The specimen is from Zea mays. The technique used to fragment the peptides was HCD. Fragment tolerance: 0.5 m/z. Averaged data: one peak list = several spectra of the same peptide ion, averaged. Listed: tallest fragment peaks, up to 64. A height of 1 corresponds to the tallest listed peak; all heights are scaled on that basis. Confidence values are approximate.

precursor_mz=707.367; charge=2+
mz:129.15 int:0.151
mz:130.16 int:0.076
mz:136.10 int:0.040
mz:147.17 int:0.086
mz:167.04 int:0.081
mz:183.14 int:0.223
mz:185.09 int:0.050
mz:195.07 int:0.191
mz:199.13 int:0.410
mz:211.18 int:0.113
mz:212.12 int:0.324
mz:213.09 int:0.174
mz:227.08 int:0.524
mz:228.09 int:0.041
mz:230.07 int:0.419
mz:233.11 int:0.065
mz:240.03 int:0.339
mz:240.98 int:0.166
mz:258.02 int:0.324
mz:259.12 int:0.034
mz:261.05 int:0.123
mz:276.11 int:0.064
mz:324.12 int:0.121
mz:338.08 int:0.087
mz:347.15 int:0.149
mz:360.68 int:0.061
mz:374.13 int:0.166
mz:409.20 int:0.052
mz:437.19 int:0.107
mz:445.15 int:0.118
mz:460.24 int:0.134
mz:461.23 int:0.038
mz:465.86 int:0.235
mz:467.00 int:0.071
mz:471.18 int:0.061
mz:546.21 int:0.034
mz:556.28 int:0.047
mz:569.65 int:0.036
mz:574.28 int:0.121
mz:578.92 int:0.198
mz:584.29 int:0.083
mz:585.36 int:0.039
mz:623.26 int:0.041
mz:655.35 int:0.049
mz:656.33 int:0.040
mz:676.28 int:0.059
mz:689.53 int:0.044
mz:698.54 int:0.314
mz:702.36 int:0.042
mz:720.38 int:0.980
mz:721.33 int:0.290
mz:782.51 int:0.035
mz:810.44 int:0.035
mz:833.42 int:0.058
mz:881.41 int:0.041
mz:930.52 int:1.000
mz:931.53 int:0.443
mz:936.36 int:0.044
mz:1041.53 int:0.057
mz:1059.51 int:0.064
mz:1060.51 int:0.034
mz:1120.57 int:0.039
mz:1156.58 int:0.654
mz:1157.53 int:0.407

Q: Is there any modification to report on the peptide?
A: None.

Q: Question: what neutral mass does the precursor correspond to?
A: A neutral mass of 1412.719 Da follows from (m/z − 1.00728) × 2.

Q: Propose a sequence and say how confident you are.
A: QEPEPLPYLAEK
Assignment confidence: firm

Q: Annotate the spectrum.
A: y1-H2O at 129.15, imm. Y at 136.10, y1 at 147.17, a2 at 230.07, b2-H2O at 240.03, b2 at 258.02, y2 at 276.11, b3-NH3 at 338.08, y3 at 347.15, y6^2 at 360.68, y4 at 460.24, y4+i at 461.23, y8^2 at 465.86, y10^2 at 578.92, y5 at 623.26, b6-H2O at 676.28, precursor-H2O^2 at 698.54, y6-H2O at 702.36, y6 at 720.38, y6+i at 721.33, y7 at 833.42, y8 at 930.52, y8+i at 931.53, b8-H2O at 936.36, y9-H2O at 1041.53, y9 at 1059.51, y9+i at 1060.51, b10-H2O at 1120.57, y10 at 1156.58, y10+i at 1157.53

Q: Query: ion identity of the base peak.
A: m/z: 930.52 | Ion: y8 | Description: the last 8 residues (PLPYLAEK), charge 1+